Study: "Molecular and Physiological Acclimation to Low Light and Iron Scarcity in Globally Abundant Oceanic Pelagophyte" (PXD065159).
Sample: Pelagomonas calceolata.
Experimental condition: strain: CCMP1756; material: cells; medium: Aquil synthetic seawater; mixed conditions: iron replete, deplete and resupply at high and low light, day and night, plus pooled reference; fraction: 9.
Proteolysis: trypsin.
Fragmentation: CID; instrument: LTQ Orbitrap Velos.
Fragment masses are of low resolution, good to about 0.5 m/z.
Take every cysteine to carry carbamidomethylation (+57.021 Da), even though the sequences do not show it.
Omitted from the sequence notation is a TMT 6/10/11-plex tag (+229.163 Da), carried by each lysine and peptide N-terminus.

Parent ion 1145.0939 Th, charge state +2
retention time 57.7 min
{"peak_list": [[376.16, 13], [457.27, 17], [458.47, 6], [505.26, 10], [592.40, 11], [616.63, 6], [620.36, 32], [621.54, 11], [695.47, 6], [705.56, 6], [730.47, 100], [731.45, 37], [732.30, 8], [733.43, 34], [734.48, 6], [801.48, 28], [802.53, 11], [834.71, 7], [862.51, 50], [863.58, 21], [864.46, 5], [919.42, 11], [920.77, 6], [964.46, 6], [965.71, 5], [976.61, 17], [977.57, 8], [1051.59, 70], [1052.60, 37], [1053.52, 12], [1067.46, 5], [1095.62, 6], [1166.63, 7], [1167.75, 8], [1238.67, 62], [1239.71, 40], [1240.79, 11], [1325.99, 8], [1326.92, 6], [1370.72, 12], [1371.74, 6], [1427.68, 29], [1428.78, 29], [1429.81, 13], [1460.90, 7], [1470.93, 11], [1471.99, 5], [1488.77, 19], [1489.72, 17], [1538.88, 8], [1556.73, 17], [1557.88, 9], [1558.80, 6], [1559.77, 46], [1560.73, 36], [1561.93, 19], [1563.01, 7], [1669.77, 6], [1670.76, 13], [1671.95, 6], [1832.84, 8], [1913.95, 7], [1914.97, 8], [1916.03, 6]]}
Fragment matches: y1 376.16 | y2 505.26 | y4 730.47 | y5 801.48 | y6 964.46 | y7 1051.59 | y8 1166.63 | y10 1370.72 | y11 1427.68 | y12 1556.73 | y13 1669.77 | y14 1832.84 | b2 457.27 | b3 620.36 | b4 733.43 | b5 862.51 | b6 919.42 | b7 976.61 | b9 1238.67 | b11 1488.77 | b12 1559.77 | b15 1913.95 | y12-18 1538.88 | a3 592.40 | a8 1095.62 | b2 isotope 458.47 | b3 isotope 621.54 | y4 isotope 731.45 | b4 isotope 734.48 | y5 isotope 802.53 | b5 isotope 863.58 | b7 isotope 977.57 | y7 isotope 1052.60 | b9 isotope 1239.71 | y10 isotope 1371.74 | y11 isotope 1428.78 | b11 isotope 1489.72 | y12 isotope 1557.88 | b12 isotope 1560.73 | b15 isotope 1914.97
Assignment: VQYLEGGFDSYAPQEK
ID confidence: 0.99
Runners-up: n/a
Elemental formula: C99[13C]8H159N21[15N]2O32
Theoretical neutral mass: 2288.1731 Da
Error: +0.1 ppm
Share of listed intensity explained: 83%
Neutral mass: 2288.173 Da
Stretches of unproven order: V1-Q2, P13-Q14